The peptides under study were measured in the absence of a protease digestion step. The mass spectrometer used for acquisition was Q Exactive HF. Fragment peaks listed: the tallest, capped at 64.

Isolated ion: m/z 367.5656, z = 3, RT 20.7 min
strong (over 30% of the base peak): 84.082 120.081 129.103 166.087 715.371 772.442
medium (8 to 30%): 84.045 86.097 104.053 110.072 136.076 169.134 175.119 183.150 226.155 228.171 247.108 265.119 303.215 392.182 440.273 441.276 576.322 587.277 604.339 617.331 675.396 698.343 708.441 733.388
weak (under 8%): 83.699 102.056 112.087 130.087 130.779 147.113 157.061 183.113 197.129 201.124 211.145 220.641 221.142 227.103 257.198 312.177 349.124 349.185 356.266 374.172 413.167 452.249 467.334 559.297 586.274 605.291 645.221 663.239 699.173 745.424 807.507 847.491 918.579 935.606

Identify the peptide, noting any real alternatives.
KVKKPKPEF
Chance of being right: 0.99
Runners-up: -

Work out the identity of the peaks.
* 166.087 = y1
* 392.182 = y3
* 617.331 = y5
* 745.424 = y6
* 228.171 = b2
* 356.266 = b3
* 935.606 = b8
* 374.172 = y3-H2O
* 211.145 = b2-NH3
* 467.334 = b4-NH3
* 918.579 = b8-NH3
* 84.045 = immonium E-H2O
* 84.082 = immonium K-NH3
* 102.056 = immonium E
* 120.081 = immonium F

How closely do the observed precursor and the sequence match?
By calculation the m/z is 367.5657, which means an error of -0.4 ppm.